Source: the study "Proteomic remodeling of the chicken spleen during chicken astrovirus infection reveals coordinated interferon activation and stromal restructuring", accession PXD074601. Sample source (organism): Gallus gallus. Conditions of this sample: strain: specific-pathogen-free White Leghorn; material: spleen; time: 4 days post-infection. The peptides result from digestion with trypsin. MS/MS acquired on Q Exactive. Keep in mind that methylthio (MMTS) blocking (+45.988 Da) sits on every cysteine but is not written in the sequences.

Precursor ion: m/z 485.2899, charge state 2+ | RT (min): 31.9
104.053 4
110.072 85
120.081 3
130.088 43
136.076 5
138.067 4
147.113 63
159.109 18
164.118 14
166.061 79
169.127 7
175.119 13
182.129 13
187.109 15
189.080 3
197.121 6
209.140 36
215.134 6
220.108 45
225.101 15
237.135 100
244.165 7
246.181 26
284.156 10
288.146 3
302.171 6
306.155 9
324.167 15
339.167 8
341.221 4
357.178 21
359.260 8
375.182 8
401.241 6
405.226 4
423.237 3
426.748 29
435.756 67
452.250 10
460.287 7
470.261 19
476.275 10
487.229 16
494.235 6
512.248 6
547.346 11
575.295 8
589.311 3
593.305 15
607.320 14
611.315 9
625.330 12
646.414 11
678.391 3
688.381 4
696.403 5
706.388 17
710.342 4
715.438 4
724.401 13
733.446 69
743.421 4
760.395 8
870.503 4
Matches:
1. VHSVSTLVK: 0.99
PTMs: none | Elemental formula: C43H76N12O13 | Calculated mass: 968.5655 Da | Error: -0.2 ppm | Explained intensity: 62% | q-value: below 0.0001 | From protein: L-lactate dehydrogenase B chain (LDHB, P00337) | Order not shown by the fragments: S5-T6
Peak labels:
104.053 4 n/a
110.072 85 Imm-H
120.081 3 n/a
130.088 43 y1-NH3
136.076 5 n/a
138.067 4 n/a
147.113 63 y1
159.109 18 n/a
164.118 14 n/a
166.061 79 n/a
169.127 7 n/a
175.119 13 n/a
182.129 13 n/a
187.109 15 SV internal
189.080 3 n/a
197.121 6 n/a
209.140 36 a2
215.134 6 n/a
220.108 45 n/a
225.101 15 HS internal
237.135 100 b2
244.165 7 n/a
246.181 26 y2
284.156 10 n/a
288.146 3 n/a
302.171 6 STL internal
306.155 9 b3-H2O
324.167 15 b3
339.167 8 n/a
341.221 4 n/a
357.178 21 n/a
359.260 8 n/a
375.182 8 n/a
401.241 6 VSTL internal
405.226 4 b4-H2O
423.237 3 b4
426.748 29 y8-H2O++
435.756 67 y8++
452.250 10 n/a
460.287 7 n/a
470.261 19 n/a
476.275 10 n/a
487.229 16 n/a
494.235 6 n/a
512.248 6 n/a
547.346 11 y5
575.295 8 n/a
589.311 3 n/a
593.305 15 b6-H2O
607.320 14 n/a
611.315 9 b6
625.330 12 n/a
646.414 11 y6
678.391 3 n/a
688.381 4 n/a
696.403 5 a7
706.388 17 b7-H2O
710.342 4 n/a
715.438 4 y7-H2O
724.401 13 b7
733.446 69 y7
743.421 4 n/a
760.395 8 n/a
870.503 4 y8